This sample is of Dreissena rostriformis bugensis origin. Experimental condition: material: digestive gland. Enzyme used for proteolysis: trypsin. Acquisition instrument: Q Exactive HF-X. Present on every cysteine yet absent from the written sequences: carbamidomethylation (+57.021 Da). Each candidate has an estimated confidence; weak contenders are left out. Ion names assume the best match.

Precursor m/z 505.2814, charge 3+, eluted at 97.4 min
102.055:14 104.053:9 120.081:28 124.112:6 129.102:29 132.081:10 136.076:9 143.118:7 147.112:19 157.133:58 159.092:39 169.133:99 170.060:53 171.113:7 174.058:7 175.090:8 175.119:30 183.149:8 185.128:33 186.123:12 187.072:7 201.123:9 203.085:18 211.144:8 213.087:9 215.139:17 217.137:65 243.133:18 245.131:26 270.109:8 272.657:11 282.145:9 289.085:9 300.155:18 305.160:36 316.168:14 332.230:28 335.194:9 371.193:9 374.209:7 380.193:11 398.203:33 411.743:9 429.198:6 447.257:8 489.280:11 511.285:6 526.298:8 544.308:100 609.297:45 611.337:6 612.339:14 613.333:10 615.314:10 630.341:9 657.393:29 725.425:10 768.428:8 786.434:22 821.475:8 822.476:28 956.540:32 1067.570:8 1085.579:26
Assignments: y1 +K (147.112) | y3 +GK (332.230) | y4 +D (447.257) | y5 +P (544.308) | y5^2 (272.657) | y6 +L (657.393) | y7 +E (786.434) | y9 +GL (956.540) | y10 +E (1085.579) | b2 +LM (245.131) | b3 +A (316.168) | b6 +IEG (615.314) | b10 (1067.570) | y1-H2O (129.102) | y5-H2O (526.298) | y7-H2O (768.428) | a2 (217.137) | int(PDG) (270.109) | int(IEG-H2O) (282.145) | int(IEG) (300.155) | int(AIEG) (371.193) | int(PDGK) (398.203) | int(EGLE) (429.198) | immonium E (102.055) | immonium M (104.053)
Candidate: LMAIEGLELPDGKK (confidence 99%)
Elemental formula: C67H116N16O21S
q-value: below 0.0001
Source protein: Endonuclease/exonuclease/phosphatase domain-containing protein (DPMN_046475, A0A9D4D6V4)
Residues: 933-946
Order not shown by the fragments: L1-M2, G12-K13